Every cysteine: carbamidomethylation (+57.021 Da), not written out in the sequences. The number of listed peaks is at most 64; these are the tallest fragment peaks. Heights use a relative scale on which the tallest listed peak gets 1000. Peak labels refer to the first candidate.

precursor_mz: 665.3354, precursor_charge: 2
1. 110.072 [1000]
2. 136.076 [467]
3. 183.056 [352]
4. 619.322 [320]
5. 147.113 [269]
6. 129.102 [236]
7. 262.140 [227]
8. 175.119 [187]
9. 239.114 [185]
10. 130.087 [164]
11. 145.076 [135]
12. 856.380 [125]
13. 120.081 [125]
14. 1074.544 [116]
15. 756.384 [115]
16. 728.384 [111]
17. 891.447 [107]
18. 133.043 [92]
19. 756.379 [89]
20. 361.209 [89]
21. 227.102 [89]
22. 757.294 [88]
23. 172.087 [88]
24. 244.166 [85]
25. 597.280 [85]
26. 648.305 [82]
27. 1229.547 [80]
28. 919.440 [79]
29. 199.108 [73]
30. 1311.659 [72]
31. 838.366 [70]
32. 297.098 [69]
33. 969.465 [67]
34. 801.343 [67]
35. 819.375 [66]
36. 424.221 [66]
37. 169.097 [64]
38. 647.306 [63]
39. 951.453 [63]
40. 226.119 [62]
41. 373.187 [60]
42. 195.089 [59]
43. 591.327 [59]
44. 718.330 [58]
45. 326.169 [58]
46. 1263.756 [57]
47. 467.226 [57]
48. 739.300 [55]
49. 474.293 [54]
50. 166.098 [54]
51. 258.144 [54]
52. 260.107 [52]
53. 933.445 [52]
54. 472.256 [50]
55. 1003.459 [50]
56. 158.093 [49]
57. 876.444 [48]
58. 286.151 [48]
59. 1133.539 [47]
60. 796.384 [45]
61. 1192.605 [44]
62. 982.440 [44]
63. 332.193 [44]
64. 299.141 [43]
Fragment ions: {"147.11": "y1 +K", "262.14": "y2 +D", "361.21": "y3 +V", "474.29": "y4 +L", "1192.61": "y10", "239.11": "b2 +HT", "597.28": "b5 +QMV", "299.14": "b5++", "856.38": "b7 +CV", "969.47": "b8 +L", "129.10": "y1-H2O", "130.09": "y1-NH3", "739.30": "b6-H2O", "838.37": "b7-H2O", "951.45": "b8-H2O", "472.26": "int. VCVL", "110.07": "H immonium", "133.04": "C(cam) immonium"}
Ranking: {"HTQMVCVLVDK": "99%"}
PTMs: only the fixed ones
Formula: C56H96N16O17S2
Precursor mass error: -1.4 ppm
Cleavages seen: 7 of 10
Taxon: Spodoptera frugiperda
Measured neutral mass: 1328.656 Da
Residues the ladder does not order: Q3-V5, C6-V7

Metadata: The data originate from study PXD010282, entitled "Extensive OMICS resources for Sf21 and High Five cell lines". The study's record names Spodoptera frugiperda and Trichoplusia ni. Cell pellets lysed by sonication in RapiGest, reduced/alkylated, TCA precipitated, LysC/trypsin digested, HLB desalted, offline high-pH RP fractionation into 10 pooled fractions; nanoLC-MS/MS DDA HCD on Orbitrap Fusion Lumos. Experimental condition: strain: Sf21; material: cells; extract: tryptic peptides, high pH reversed-phase prefractionated; method: MaxQuant Andromeda peak list, HCD FTMS. Proteolytic enzyme: trypsin. Multiply charged fragments may be listed at their singly charged m/z, since the data were charge-deconvoluted.